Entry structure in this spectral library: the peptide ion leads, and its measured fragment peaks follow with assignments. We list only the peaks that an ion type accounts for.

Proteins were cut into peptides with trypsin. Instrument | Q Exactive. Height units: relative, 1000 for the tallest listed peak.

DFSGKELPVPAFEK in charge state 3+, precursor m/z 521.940
  120.081 942 imm. F
  129.102 990 y1-H2O
  130.087 262 y1-NH3
  141.103 230 internal-PA-CO
  147.113 341 y1
  169.097 663 internal-PA
  169.133 490 internal-PV-CO
  186.124 97 internal-GK
  197.128 248 internal-PV
  235.108 887 a2
  258.145 216 y2-H2O
  263.102 104 b2
  276.155 133 y2
  277.119 99 internal-FE
  296.161 160 y5 2+
  316.166 293 internal-PAF
  402.197 112 internal-SGKE
  423.224 305 y3
  445.210 238 internal-PAFE
  494.260 230 y4
  515.282 122 y9 2+
  591.315 1000 y5
  646.286 157 b6-H2O
  664.296 272 b6
  777.375 401 b7
ID confidence: firm, 99%